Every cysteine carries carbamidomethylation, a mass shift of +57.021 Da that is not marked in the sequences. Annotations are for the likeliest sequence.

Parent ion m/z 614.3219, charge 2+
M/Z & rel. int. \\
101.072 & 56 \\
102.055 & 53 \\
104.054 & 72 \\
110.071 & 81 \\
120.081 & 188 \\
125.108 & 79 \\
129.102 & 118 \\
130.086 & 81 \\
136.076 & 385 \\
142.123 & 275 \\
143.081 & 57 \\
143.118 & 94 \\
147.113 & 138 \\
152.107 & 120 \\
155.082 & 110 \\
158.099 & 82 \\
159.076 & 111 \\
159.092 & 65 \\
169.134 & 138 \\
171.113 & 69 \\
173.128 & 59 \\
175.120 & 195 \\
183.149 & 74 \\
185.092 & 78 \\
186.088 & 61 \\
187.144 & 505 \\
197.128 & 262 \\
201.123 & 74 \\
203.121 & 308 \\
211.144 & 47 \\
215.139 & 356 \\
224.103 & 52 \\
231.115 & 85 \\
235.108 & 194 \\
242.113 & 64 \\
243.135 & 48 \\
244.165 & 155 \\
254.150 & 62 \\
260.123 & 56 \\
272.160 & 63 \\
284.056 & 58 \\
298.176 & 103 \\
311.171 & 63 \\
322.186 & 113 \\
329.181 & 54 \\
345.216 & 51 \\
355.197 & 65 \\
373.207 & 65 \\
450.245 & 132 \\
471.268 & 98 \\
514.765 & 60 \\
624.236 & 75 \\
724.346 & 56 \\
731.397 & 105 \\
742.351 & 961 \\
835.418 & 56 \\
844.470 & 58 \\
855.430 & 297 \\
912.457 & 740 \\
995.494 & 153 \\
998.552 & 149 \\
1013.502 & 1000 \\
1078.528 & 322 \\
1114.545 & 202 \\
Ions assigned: 175.120 [y1+] | 322.186 [y2+] | 450.245 [y3+] | 742.351 [y5+] | 855.430 [y6+] | 912.457 [y7+] | 1013.502 [y8+] | 1114.545 [y9+] | 215.139 [b2+] | 373.207 [b4+] | 724.346 [y5-H2O+] | 995.494 [y8-H2O+] | 197.128 [b2-H2O+] | 298.176 [b3-H2O+] | 355.197 [b4-H2O+] | 187.144 [a2+] | 143.118 [internal GI-CO] | 159.076 [internal TG] | 171.113 [internal GI] | 242.113 [internal TTG-H2O] | 243.135 [internal IE] | 254.150 [internal TGI-H2O] | 260.123 [internal TTG] | 272.160 [internal TGI] | 101.072 [imm. Q] | 102.055 [imm. E] | 120.081 [imm. F] | 136.076 [imm. Y]
Candidate: LTTGIEYQFR
Estimated confidence: secure
PTMs: none | Chemical formula: C56H86N14O17 | Precursor error: -0.2 ppm | Matched intensity: 63% | Source protein: Titin isoform X1 (ttn.2, A0AC58GHF7) | Residues: 19922-19931

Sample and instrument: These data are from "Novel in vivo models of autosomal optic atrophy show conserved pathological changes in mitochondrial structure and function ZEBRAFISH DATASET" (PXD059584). Sample species: Danio rerio. Recorded for this sample: material: larval heads. Cleavage enzyme: trypsin. Instrument = Q Exactive. Where isotope peaks gave a fragment's charge, it was converted to its singly charged m/z.